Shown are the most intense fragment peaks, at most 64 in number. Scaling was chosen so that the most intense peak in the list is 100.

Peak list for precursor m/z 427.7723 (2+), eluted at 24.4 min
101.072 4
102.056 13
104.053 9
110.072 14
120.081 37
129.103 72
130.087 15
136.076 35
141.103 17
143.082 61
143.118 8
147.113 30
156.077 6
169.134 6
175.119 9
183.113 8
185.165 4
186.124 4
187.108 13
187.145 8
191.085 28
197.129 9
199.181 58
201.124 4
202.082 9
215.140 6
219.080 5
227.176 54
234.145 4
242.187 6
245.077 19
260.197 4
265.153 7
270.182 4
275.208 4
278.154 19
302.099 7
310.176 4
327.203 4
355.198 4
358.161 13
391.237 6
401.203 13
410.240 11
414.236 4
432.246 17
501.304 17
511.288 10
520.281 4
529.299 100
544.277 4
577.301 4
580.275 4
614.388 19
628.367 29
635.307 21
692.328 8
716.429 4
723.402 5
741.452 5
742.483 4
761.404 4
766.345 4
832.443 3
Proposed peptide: ILVPPTSK (confidence 99%)
Mods: none | Molecular formula: C40H71N9O11 | Theoretical neutral mass: 853.5273 Da | Precursor error: +3.2 ppm | Intensity explained: 43% | Cleavages seen: 6 of 7 | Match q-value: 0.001 | Neutral mass: 853.530 Da
Fragment ions:
101.072 4 unassigned
102.056 13 unassigned
104.053 9 unassigned
110.072 14 unassigned
120.081 37 unassigned
129.103 72 y1-H2O
130.087 15 y1-NH3
136.076 35 unassigned
141.103 17 unassigned
143.082 61 unassigned
143.118 8 unassigned
147.113 30 y1
156.077 6 unassigned
169.134 6 unassigned
175.119 9 unassigned
183.113 8 unassigned
185.165 4 unassigned
186.124 4 unassigned
187.108 13 unassigned
187.145 8 unassigned
191.085 28 unassigned
197.129 9 unassigned
199.181 58 a2
201.124 4 unassigned
202.082 9 unassigned
215.140 6 unassigned
219.080 5 unassigned
227.176 54 b2
234.145 4 y2
242.187 6 unassigned
245.077 19 unassigned
260.197 4 unassigned
265.153 7 y5(2+)
270.182 4 unassigned
275.208 4 unassigned
278.154 19 unassigned
302.099 7 unassigned
310.176 4 unassigned
327.203 4 unassigned
355.198 4 unassigned
358.161 13 unassigned
391.237 6 unassigned
401.203 13 unassigned
410.240 11 unassigned
414.236 4 y4-H2O
432.246 17 y4
501.304 17 unassigned
511.288 10 y5-H2O
520.281 4 unassigned
529.299 100 y5
544.277 4 unassigned
577.301 4 unassigned
580.275 4 unassigned
614.388 19 unassigned
628.367 29 y6
635.307 21 unassigned
692.328 8 unassigned
716.429 4 unassigned
723.402 5 unassigned
741.452 5 y7
742.483 4 unassigned
761.404 4 unassigned
766.345 4 unassigned
832.443 3 unassigned

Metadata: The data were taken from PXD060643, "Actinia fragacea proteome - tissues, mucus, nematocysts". Origin (species): Actinia fragacea. Digestion protease: trypsin. The spectra come from Q Exactive HF, and fragmentation was by HCD.